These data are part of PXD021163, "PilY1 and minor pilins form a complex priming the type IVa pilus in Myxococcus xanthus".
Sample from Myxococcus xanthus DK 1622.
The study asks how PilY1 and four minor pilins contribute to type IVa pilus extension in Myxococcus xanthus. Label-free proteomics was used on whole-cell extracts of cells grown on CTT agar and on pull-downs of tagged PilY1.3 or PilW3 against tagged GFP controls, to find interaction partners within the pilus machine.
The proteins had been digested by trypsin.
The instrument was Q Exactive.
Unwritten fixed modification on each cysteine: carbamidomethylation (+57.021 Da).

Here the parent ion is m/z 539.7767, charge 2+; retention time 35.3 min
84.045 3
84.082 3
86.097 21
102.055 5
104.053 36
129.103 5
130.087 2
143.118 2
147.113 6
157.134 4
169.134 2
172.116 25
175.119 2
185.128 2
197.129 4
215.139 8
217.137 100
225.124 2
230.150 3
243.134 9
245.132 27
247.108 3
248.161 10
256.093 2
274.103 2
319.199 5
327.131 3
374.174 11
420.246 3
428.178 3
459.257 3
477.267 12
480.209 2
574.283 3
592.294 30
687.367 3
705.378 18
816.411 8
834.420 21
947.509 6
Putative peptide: MLELDGTATK
Probability correct: 99%
Elemental formula: C45H79N11O17S
Mass error: +1.1 ppm
Intensity explained: 88%
Backbone bonds with an ion: 9 of 9
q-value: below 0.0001
From protein: Enolase (eno, Q1D401)
Taxon: Myxococcus xanthus
Measured neutral mass: 1077.539 Da
Residues whose order the peaks leave open: none
Annotated peaks:
84.05,Imm-E-H2O
84.08,Imm-K-NH3
86.10,Imm-L/I
102.06,Imm-E
104.05,Imm-M
129.10,y1-H2O
130.09,y1-NH3
147.11,y1
215.14,internal LE-CO
217.14,a2
225.12,internal LE-H2O
230.15,y2-H2O
243.13,internal LE
245.13,b2
248.16,y2
256.09,internal DGT-H2O
274.10,internal DGT
319.20,y3
374.17,b3
420.25,y4
459.26,y5-H2O
477.27,y5
574.28,y6-H2O
592.29,y6
687.37,y7-H2O
705.38,y7
816.41,y8-H2O
834.42,y8
947.51,y9